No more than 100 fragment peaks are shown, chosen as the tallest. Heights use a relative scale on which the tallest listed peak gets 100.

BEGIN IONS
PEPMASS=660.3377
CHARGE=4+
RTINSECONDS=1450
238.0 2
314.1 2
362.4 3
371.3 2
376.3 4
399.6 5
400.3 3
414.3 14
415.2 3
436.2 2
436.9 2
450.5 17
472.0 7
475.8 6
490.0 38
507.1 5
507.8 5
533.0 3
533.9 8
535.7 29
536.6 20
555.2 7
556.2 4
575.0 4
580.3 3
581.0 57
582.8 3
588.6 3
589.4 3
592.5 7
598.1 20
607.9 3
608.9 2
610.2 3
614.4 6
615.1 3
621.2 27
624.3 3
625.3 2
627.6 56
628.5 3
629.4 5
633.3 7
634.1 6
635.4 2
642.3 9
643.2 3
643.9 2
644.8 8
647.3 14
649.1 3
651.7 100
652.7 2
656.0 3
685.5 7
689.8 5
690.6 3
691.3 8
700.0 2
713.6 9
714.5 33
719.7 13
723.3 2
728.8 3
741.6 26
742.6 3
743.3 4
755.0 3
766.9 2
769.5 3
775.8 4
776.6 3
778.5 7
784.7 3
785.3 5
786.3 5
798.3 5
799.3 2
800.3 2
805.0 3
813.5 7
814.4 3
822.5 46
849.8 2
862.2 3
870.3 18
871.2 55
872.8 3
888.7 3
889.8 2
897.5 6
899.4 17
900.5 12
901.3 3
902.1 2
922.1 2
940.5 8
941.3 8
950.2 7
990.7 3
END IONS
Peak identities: 376.3 y1 | 414.3 y5++ | 535.7 y8++ | 555.2 b3 | 581.0 y15+++ | 621.2 y10++ | 642.3 y3 or b4 | 691.3 b12-H2O++ or b12-NH3++ | 713.6 y12++ | 741.6 b5 | 742.6 b5 13C | 798.3 b6 | 799.3 b6 13C | 870.3 y15++ | 899.4 b7 | 900.5 b7 13C
ID: [TMT6plex]-EPVSVGTPSEGEGLGADGQEHK[TMT6plex] [near certain]
PTMs: a TMT 6/10/11-plex tag on the N-terminus and a TMT 6/10/11-plex tag on K22 | Molecular formula: C106[13C]8H182N28[15N]2O41 | Calculated monoisotopic mass: 2637.3288 Da | Error: -2.7 ppm | Intensity explained: 26% | Source protein: SURP and G-patch domain-containing protein 2 (SUGP2, Q8IX01) | Protein positions: 1039-1060 | Species: Homo sapiens | Neutral mass: 2637.322 Da | Residues the ladder does not order: E1-V3, S4-V5, P8-E10, G11-E12, G13-L14, G15-D17, G18-H21

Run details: Sample origin: Homo sapiens. Sample conditions: material: nuclear lysate; extract: streptavidin enrichment of biotin-tagged chromatin proteins. Proteins were subjected to digestion with trypsin. The fragmentation method was CID, and the measurements were made on LTQ Orbitrap. MS2 resolution: low (0.5 m/z tolerance).